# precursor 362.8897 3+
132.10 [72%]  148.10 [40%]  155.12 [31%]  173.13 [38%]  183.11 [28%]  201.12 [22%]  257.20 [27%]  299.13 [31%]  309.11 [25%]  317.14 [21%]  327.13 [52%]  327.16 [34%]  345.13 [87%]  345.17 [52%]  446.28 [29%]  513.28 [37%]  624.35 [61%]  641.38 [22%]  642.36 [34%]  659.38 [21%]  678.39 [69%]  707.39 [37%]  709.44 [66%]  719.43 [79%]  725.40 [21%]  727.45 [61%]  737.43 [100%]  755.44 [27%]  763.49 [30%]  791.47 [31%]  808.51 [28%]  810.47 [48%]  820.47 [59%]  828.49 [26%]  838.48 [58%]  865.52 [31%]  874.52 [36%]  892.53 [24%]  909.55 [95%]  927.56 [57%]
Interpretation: EVREKLTVL
Posterior probability: 90%
Modified residues: none | Chemical formula: C48H87N13O15 | Monoisotopic mass: 1085.6445 Da | Error: +2.6 ppm | Share of listed intensity explained: 25% | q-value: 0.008 | Protein: Spectrin alpha chain, non-erythrocytic 1 (SPTAN1, Q13813) | Protein positions: 437-445 | Observed mass: 1085.647 Da | Order not fixed by the main ion series: E1-K5, T7-V8
Ions assigned: 132.10 (y1) | 201.12 (a2) | 624.35 (b5-H2O) | 642.36 (b5) | 727.45 (a6) | 737.43 (b6-H2O) | 755.44 (b6) | 838.48 (b7-H2O)

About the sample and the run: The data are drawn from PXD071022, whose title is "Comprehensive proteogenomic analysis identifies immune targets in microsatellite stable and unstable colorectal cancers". Biological source: Homo sapiens. Recorded for this sample: material: primary tumor tissue (large intestine); clinical group: colorectal adenocarcinoma; extract: HLA class I peptides (W6/32 immunoprecipitation). The peptides were measured without protease digestion. The instrument in this experiment was Orbitrap Ascend.